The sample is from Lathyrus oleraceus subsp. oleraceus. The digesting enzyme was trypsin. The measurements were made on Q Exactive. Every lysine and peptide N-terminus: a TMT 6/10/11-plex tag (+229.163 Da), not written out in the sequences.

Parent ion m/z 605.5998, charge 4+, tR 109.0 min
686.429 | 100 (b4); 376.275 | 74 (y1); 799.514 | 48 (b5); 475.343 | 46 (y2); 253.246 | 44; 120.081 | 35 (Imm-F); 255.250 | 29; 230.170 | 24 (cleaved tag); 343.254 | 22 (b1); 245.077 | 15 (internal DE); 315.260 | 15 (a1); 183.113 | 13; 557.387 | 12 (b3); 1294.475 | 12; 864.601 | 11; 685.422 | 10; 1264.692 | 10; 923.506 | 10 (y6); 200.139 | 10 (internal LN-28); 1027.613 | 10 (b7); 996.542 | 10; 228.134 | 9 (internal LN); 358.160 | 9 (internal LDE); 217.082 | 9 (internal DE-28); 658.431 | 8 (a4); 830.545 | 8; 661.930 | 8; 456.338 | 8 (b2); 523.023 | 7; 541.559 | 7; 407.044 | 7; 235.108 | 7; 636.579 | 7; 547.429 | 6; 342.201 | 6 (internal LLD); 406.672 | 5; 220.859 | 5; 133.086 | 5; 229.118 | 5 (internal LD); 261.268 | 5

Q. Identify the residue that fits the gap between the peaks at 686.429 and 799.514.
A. Delta = 113.085; match: leucine or isoleucine (L/I) (residue mass 113.084).

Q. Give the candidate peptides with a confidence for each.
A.
* ILTELLDELNIGDFEVK	0.99

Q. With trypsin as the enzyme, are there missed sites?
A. No missed sites.

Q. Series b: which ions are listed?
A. b1, b2, b3, b4, b5 and b7.

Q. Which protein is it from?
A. phenylalanine ammonia-lyase (KIW84_062289, A0A9D4W4V8, Pisum sativum), residues 564 to 580.